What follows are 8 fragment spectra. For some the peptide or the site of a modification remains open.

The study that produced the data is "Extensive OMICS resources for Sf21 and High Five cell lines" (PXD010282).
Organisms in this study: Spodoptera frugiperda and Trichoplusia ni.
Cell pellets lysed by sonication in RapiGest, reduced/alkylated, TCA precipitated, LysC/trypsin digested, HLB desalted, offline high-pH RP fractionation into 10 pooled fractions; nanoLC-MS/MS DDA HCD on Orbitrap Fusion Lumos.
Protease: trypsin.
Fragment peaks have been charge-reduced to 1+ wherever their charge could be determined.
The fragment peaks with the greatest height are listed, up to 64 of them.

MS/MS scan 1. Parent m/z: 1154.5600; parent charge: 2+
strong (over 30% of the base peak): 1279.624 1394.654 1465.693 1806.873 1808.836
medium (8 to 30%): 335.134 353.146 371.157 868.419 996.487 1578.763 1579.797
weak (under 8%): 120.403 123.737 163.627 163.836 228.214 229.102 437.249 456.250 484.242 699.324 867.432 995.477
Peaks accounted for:
437.25: y3
995.48: y8
1279.62: y11
1394.65: y12
1465.69: y13
1578.76: y14
1806.87: y16
371.16: b4-18
484.24: b5-18
229.10: int(PM)
996.49: y8 iso1
Proposed sequence: EATSIPMLAN(deam)GNIQSVEDVYR
Certainty: highly likely, 90%
Alternatives: nothing close
Mass error: +0.1 ppm; Matched intensity: 65%; Backbone bonds with an ion: 7 of 20; Taxon: Trichoplusia ni

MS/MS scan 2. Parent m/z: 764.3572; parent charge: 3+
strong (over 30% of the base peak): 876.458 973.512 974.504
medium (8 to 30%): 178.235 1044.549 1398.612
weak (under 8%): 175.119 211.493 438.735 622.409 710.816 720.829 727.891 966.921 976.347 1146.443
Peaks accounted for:
175.12: y1
876.46: y7
438.74: y7^2
973.51: y8
1044.55: y9
976.35: b9
1146.44: b11
Proposed sequence: IGEDSDDDELGVAPPVNDIYR picked at isotope +2
Certainty: highly likely, 90%
Alternatives: nothing close
Matched intensity: 62%; Backbone bonds with an ion: 6 of 20; Taxon: Trichoplusia ni

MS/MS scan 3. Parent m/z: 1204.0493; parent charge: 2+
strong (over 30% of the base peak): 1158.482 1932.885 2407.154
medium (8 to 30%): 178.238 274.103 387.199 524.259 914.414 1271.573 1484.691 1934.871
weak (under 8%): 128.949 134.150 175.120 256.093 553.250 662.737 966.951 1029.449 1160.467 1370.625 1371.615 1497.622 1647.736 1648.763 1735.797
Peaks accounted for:
175.12: y1
387.20: y3
524.26: y4
914.41: y8
1029.45: y9
1158.48: y10
1271.57: y11
1370.63: y12
1484.69: y13
1647.74: y14
1932.89: y17
966.95: y17^2
274.10: b3
256.09: b3-18
Proposed sequence: DGTISPTSYNVIEDTTGMHPDR picked at isotope +1
Certainty: almost certain, 99%
Alternatives: nothing close
Matched intensity: 57%; Backbone bonds with an ion: 12 of 21; Taxon: Trichoplusia ni

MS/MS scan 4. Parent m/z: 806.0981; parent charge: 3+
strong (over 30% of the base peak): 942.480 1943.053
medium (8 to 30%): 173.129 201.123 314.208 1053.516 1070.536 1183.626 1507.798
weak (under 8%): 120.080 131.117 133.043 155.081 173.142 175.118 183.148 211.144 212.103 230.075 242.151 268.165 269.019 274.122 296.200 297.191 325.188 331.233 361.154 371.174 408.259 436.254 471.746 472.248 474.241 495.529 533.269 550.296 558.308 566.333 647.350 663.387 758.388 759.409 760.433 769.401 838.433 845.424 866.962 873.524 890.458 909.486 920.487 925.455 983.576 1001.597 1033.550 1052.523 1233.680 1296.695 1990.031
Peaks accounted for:
175.12: y1
558.31: y4
758.39: y6
845.42: y7
942.48: y8
471.75: y8^2
1070.54: y9
1183.63: y10
1296.70: y11
1507.80: y13
866.96: y16^2
1943.05: y18
201.12: b2
314.21: b3
474.24: b4
838.43: b8
909.49: b9
1233.68: b12
925.46: y8-17
1052.52: y9-18
1053.52: y9-17
296.20: b3-18
173.13: a2
155.08: int(GP)
183.15: int(PI-28)
211.14: int(PI)
212.10: int(PN)
242.15: int(LQ)
268.17: int(PIG)
274.12: int(LC(cam))
325.19: int(PNI)
371.17: int(LC(cam)P)
436.25: int(PIGPA)
566.33: int(PNILQ)
120.08: F immonium
133.04: C(cam) immonium
472.25: y8^2 iso1
Proposed sequence: SLLC(cam)PIGPAPNILQPSAEFVHR
Certainty: almost certain, 99%
Alternatives: nothing close
Mass error: -0.3 ppm; Matched intensity: 86%; Backbone bonds with an ion: 14 of 21

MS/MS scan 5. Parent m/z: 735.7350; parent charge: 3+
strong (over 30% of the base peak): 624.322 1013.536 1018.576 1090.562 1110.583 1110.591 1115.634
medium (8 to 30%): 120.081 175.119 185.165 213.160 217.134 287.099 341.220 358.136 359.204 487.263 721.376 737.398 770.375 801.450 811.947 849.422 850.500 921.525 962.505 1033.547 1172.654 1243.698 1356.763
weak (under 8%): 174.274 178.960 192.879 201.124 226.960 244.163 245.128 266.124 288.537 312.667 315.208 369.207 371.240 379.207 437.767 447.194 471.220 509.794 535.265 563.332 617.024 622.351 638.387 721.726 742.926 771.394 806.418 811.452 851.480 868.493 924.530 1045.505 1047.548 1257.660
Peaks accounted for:
175.12: y1
359.20: y3
487.26: y4
624.32: y5
312.67: y5^2
737.40: y6
369.21: y6^2
850.50: y7
921.53: y8
1018.58: y9
509.79: y9^2
1115.63: y10
1172.65: y11
1243.70: y12
622.35: y12^2
1356.76: y13
742.93: y14^2
811.45: y15^2
924.53: y17^2
287.10: b2
358.14: b3
471.22: b4
849.42: b7
962.51: b8
1033.55: b9
1090.56: b10
245.13: y2-17
266.12: int(HQ)
379.21: int(LHQ)
Proposed sequence: (carb)-DQALLHQLAGPPALLHQPSR
Certainty: highly likely, 85%
Alternatives: anything else [less likely, 15%]
Mass error: +0.8 ppm; Matched intensity: 55%; Backbone bonds with an ion: 17 of 19; Taxon: Trichoplusia ni

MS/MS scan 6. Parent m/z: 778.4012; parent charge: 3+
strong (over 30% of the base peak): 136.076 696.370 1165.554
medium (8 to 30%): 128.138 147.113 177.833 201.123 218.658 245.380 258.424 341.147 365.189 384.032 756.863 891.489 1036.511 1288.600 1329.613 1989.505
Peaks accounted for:
147.11: y1
365.19: y3
891.49: y9
696.37: b6
1036.51: b10
1165.55: b11
756.86: b14^2
201.12: int(TV)
341.15: int(PGAD)
136.08: Y immonium
Proposed sequence: RLAEPEPGADEYLAAATVLAM(ox)K picked at isotope +1
Certainty: highly likely, 90%
Alternatives: nothing close
Matched intensity: 75%; Backbone bonds with an ion: 7 of 21

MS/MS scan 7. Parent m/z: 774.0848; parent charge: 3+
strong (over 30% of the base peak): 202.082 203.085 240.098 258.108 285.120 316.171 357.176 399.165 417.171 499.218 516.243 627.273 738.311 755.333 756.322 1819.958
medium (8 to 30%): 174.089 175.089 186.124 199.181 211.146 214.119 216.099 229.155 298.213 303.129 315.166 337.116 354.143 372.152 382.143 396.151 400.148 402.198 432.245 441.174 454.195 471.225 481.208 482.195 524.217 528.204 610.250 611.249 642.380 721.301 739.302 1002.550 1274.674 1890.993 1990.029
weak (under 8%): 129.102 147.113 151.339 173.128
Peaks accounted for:
147.11: y1
432.25: y4
642.38: y6
1274.67: y13
1819.96: y18
1890.99: y19
1002.55: y20^2
203.09: b2
316.17: b3
129.10: y1-18
175.09: a2
298.21: int(ALI)
Proposed sequence: MALIAPAMFVNHGGGPLPLLGDK picked at isotope +1
Certainty: highly likely, 90%
Alternatives: nothing close
Matched intensity: 24%; Backbone bonds with an ion: 8 of 22

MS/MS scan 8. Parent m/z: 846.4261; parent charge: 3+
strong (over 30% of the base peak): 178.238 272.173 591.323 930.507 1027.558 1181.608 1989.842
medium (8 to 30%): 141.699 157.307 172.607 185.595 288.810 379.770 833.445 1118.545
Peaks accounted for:
833.45: y8
930.51: y9
1027.56: y10
1181.61: y12
591.32: y12^2
Proposed sequence: GKPGEYGIN(deam)GPDGLPGPPGLSFQGPK
Certainty: about even, 60%
Alternatives: anything else [about even, 40%]